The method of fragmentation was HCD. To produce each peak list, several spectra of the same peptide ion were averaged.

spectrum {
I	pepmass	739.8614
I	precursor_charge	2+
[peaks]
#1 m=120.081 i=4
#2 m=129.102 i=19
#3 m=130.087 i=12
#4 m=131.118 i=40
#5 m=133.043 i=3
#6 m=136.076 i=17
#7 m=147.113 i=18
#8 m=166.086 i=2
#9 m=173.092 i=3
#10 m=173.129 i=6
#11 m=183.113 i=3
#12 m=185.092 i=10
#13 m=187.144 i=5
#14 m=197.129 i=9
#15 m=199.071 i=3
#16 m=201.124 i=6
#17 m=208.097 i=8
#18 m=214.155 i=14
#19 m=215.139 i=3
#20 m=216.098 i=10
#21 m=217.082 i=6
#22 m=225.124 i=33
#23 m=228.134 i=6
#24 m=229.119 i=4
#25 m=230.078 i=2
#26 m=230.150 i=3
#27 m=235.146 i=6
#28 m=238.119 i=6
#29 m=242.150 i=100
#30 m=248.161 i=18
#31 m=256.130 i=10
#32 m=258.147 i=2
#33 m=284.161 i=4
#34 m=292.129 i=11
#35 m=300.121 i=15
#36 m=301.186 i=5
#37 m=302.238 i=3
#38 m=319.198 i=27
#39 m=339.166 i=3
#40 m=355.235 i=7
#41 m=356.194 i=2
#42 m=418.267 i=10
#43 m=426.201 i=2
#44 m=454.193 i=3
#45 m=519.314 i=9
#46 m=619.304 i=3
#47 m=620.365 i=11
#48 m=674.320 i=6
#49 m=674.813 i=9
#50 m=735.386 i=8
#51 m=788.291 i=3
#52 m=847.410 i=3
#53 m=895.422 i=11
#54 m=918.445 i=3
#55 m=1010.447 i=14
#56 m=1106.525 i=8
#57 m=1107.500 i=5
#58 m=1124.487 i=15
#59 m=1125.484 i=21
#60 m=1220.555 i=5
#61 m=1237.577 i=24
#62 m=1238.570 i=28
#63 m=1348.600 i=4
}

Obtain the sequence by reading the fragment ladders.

Charge 2+ and m/z 739.8614 put the neutral mass of the precursor at 1477.708 Da.

Reading from the C-terminal end, the y series starts at water plus a proton (19.018):
y1 147.113: +128.095 = K
y2 248.161: +101.048 = T
y3 319.198: +71.037 = A
y4 418.267: +99.069 = V
y5 519.314: +101.047 = T
y6 620.365: +101.051 = T
y7 735.386: +115.021 = D
y(n) 895.422: +160.036 = tentatively C + G, order unknown
y(n) 1010.447: +115.025 = D
y(n) 1124.487: +114.040 = N
y(n) 1237.577: +113.090 = L/I
What remains between the final y ion and the whole peptide (MH+)? 241.14 = tentatively L/I + Q, order unknown

Start at 1.007 (a proton) and follow the b series from the N-terminus:
b2 242.150: +241.143 = tentatively L/I + Q, order unknown
b3 355.235: +113.085 = L/I

Result: {241.143}LND{160.036}DTTVATK, incomplete where a mass is shown. Leu and Ile weigh the same, so both are written L.

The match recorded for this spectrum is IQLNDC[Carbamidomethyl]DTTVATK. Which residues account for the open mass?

IQ weighs 241.143, for the gap of 241.143.
C[Carbamidomethyl] weighs 160.031, for the gap of 160.036.
Total: 1477.708 Da calculated, 1477.708 Da from the precursor.

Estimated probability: 0.99
Peak annotations: 242.150 = b2 | 225.124 = b2-NH3 | 1238.570 = y11+i | 319.198 = y3 | 1237.577 = y11 | 1125.484 = y10+i | 129.102 = y1-H2O | 147.113 = y1 | 248.161 = y2 | 1124.487 = y10 | 214.155 = a2 | 1010.447 = y9 | 130.087 = y1-NH3 | 620.365 = y6 | 895.422 = y8 | 418.267 = y4 | 519.314 = y5 | 674.813 = y12-NH3(2+) | 735.386 = y7 | 355.235 = b3 | 674.320 = y12-H2O(2+) | 173.129 = int. TV-CO | 201.124 = int. TV | 228.134 = int. LN | 217.082 = int. DT | 301.186 = y3-H2O | 1220.555 = y11-NH3 | 1348.600 = y12-NH3 | 133.043 = imm. C(cam) | 199.071 = int. DT-H2O | 183.113 = int. TV-H2O | 173.092 = int. AT | 230.150 = y2-H2O | 356.194 = int. QLN | 230.078 = int. ND